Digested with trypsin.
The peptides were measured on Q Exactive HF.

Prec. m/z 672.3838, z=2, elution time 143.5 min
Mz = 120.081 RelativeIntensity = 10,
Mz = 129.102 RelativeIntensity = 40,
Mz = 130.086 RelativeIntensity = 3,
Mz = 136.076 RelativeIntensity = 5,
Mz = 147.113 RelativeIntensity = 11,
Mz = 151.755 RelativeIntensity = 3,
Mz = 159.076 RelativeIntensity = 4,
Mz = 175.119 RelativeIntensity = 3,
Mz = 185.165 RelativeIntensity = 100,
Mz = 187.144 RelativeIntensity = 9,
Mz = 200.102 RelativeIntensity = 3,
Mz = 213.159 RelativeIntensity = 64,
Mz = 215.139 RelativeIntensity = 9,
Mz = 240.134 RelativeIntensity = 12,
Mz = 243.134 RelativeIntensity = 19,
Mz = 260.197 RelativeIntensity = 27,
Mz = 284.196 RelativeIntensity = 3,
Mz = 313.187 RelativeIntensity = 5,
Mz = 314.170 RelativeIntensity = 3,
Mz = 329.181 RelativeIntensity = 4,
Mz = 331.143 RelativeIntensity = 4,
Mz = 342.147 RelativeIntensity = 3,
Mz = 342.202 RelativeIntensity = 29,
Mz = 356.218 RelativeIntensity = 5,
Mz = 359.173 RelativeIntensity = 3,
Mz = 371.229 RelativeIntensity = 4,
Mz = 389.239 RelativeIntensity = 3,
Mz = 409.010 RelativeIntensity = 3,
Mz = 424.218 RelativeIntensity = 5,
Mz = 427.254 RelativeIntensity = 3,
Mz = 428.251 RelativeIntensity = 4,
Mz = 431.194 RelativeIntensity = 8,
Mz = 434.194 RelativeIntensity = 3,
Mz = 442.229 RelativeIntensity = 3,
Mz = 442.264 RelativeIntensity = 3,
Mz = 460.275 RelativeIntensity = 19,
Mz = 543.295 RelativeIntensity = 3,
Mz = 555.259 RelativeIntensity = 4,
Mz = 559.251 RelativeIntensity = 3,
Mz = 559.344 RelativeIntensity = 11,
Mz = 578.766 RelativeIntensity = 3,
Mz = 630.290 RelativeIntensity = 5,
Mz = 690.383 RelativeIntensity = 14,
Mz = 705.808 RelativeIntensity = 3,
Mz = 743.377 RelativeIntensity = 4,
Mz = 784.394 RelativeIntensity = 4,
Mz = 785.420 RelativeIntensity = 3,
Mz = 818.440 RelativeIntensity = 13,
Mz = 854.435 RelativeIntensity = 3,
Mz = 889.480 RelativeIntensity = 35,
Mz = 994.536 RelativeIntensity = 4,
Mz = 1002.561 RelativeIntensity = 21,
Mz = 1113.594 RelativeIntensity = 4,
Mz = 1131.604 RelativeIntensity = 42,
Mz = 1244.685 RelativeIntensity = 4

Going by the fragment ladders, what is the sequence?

Precursor neutral mass is 1342.753 Da (m/z 672.3838, charge state 2+).

Series: y; read from: C-terminus; start: water plus a proton (19.018):
y2 260.197: +241.179 = a gap (could be K + L/I, in either order)
y3 389.239: +129.042 = E
y4 460.275: +71.036 = A
y5 559.344: +99.069 = V
y6 690.383: +131.039 = M
y7 818.440: +128.057 = Q
y8 889.480: +71.040 = A
y9 1002.561: +113.081 = L/I
y10 1131.604: +129.043 = E
y11 1244.685: +113.081 = L/I
The whole peptide (MH+) lies 99.08 above the last y ion, matching V

We read the b series from the N-terminus, starting from a proton (1.007):
b2 213.159: +212.152 = a gap (could be L/I + V, in either order)
b3 342.202: +129.043 = E
b 785.420: +443.218 = a gap of unknown composition

Sequence with mass gaps: VLELAQMVAE{241.179}. Each L may be isoleucine.

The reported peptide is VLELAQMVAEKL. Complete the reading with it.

KL weighs 241.179, for the gap of 241.179.
Calculated mass 1342.753 Da; observed 1342.753 Da.

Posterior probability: 99%
Fragment assignments: 185.165 a2 | 200.102 internal-AQ | 213.159 b2 | 215.139 internal-LE-CO | 243.134 internal-LE | 260.197 y2 | 313.187 internal-LAQ | 314.170 internal-ELA | 329.181 internal-AEK | 331.143 internal-AQM | 342.202 b3 | 356.218 internal-LEL | 359.173 internal-QMV | 371.229 y3-H2O | 389.239 y3 | 427.254 internal-LELA | 428.251 internal-VAEK | 431.194 internal-MVAE | 442.229 internal-ELAQ | 442.264 y4-H2O | 460.275 y4 | 559.344 y5 | 690.383 y6 | 785.420 b7 | 818.440 y7 | 889.480 y8 | 1002.561 y9 | 1113.594 y10-H2O | 1131.604 y10 | 1244.685 y11